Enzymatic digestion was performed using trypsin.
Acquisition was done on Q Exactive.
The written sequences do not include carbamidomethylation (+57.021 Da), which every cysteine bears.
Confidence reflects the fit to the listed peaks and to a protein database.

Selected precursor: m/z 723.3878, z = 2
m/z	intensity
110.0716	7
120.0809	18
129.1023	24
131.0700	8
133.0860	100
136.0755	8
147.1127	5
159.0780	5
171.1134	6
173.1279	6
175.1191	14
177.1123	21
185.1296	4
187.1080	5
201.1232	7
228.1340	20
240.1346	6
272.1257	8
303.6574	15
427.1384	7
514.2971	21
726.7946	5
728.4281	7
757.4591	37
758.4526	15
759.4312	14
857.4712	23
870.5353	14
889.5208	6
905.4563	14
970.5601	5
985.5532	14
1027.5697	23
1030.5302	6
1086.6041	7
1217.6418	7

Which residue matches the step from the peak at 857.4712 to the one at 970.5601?
The spacing comes out at 113.0889. That corresponds to leucine or isoleucine (L/I), residue mass 113.0841.

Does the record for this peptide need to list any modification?
No, there is none to report.

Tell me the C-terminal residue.
Arginine, written R.

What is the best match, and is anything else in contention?
- VDGFGLETLPLER (0.99)

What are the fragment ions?
imm(F) at 120.0809, y1+ at 175.1191, a2+ at 187.1080, b3+ at 272.1257, y4+ at 514.2971, y6+ at 728.4281, y7+ at 857.4712, y8+ at 970.5601, y9+ at 1027.5697

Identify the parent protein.
Dihydrolipoyl dehydrogenase (WJ96_01020, A0AAW3MM87, Burkholderia ubonensis), residues 275 to 287; number of other genes with the same peptide: 9.

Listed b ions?
b3.

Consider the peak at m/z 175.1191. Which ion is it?
At m/z 175.1191 the ion is y1+, which denotes the last residue (R), charge 1+.

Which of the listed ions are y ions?
y1, y4, y6, y7, y8 and y9.